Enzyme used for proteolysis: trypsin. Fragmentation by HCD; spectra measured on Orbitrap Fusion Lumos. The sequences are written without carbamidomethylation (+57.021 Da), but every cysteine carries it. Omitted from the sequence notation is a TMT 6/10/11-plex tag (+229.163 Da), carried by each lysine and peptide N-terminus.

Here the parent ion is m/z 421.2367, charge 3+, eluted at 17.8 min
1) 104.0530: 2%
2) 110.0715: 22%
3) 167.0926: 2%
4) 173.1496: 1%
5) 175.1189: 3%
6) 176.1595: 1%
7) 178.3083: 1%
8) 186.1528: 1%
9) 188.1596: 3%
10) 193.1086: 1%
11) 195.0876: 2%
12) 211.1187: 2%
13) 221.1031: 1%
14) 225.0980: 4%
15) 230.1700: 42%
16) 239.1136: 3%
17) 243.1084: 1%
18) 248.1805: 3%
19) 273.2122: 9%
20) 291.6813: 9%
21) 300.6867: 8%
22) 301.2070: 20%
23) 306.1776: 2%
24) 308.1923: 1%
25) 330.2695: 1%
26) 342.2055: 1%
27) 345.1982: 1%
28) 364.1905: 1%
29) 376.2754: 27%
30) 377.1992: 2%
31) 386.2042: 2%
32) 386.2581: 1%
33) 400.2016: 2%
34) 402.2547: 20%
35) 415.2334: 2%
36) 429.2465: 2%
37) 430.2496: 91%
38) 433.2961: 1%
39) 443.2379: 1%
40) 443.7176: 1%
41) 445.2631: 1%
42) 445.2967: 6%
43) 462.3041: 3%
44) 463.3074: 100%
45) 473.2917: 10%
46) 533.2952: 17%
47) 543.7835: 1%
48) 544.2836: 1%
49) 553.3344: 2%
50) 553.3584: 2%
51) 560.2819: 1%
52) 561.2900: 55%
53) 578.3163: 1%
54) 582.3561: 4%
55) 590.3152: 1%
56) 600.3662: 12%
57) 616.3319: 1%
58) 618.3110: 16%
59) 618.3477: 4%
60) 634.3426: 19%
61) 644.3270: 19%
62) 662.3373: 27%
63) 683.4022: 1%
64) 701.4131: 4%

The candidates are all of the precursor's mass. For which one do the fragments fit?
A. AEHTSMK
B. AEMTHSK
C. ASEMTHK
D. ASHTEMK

Which one? B, AEMTHSK.

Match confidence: confident
Assigned peaks: 104.0530 imm. M, 110.0715 imm. H, 211.1187 int. TH-CO, 221.1031 int. TH-H2O, 225.0980 int. HS, 230.1700 intact tag, 239.1136 int. TH, 273.2122 a1, 291.6813 y3-H2O²⁺, 300.6867 y3²⁺, 301.2070 b1, 342.2055 y4-H2O²⁺, 376.2754 y1, 400.2016 b5²⁺, 402.2547 a2, 415.2334 parent-H2O³⁺, 430.2496 b2, 443.7176 b6²⁺, 445.2967 y2-H2O, 463.3074 y2, 533.2952 a3, 561.2900 b3, 582.3561 y3-H2O, 600.3662 y3, 634.3426 a4, 644.3270 b4-H2O, 662.3373 b4, 683.4022 y4-H2O, 701.4131 y4